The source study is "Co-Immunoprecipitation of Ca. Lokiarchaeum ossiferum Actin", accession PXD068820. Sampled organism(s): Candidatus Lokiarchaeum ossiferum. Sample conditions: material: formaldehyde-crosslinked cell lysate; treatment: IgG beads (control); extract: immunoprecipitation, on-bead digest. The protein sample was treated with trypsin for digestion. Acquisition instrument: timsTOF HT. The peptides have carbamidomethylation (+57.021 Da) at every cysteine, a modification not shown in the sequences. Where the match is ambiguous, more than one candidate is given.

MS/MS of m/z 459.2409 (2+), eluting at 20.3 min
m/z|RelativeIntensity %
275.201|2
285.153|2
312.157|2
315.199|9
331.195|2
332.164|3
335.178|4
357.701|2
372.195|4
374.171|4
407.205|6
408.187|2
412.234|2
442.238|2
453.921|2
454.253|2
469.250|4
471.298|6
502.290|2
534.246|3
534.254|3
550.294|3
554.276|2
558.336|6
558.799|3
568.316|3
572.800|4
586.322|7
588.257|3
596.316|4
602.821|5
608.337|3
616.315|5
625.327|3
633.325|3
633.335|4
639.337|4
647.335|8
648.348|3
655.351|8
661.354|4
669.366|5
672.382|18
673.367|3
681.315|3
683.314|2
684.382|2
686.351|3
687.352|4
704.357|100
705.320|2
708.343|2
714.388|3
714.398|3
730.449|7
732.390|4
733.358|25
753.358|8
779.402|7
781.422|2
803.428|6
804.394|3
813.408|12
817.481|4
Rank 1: AIM[+15.9949]DGVPAK, probability 0.95
PTMs: oxidation on M3
Monoisotopic mass: 916.4688 Da
Protein: Indolepyruvate oxidoreductase subunit IorB (NEF87_005011, A0ABY6HZF7)
Residues: 174-182
Organism: Candidatus Lokiarchaeum
Observed mass: 916.467 Da
Fragment ions: 315.199 is y3; 471.298 is y5; 586.322 is y6; 733.358 is y7; 332.164 is b3; 568.316 is y6-H2O; 285.153 is y6-NH3(2+); 753.358 is b8-H2O